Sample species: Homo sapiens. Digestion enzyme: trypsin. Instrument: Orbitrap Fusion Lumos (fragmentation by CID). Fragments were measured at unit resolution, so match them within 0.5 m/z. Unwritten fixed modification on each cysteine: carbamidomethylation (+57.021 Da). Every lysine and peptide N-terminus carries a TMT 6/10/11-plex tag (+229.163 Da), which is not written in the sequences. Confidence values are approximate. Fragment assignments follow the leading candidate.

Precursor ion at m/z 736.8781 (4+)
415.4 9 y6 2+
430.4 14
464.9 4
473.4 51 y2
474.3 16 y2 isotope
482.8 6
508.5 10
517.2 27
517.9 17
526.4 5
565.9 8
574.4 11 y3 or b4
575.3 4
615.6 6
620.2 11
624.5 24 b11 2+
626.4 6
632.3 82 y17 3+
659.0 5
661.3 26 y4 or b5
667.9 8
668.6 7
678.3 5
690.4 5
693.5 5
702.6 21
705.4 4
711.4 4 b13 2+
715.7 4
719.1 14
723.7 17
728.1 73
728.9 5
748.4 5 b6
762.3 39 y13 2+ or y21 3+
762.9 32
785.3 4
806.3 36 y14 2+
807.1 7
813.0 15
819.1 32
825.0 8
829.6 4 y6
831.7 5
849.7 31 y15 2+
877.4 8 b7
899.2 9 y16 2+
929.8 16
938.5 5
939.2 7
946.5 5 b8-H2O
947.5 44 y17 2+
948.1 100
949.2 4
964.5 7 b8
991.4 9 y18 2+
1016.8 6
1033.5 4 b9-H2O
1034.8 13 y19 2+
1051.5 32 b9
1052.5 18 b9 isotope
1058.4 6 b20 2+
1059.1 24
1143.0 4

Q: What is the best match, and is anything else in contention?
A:
1) GSSLSSESSPVSSPATNHSSPASTPK: 99%

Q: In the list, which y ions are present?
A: y2, y6, y14, y15, y16, y17, y18 and y19.

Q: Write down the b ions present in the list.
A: b6, b7, b8, b9, b11, b13 and b20.

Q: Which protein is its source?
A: Genetic suppressor element 1 (GSE1, Q14687), residues 76 to 101.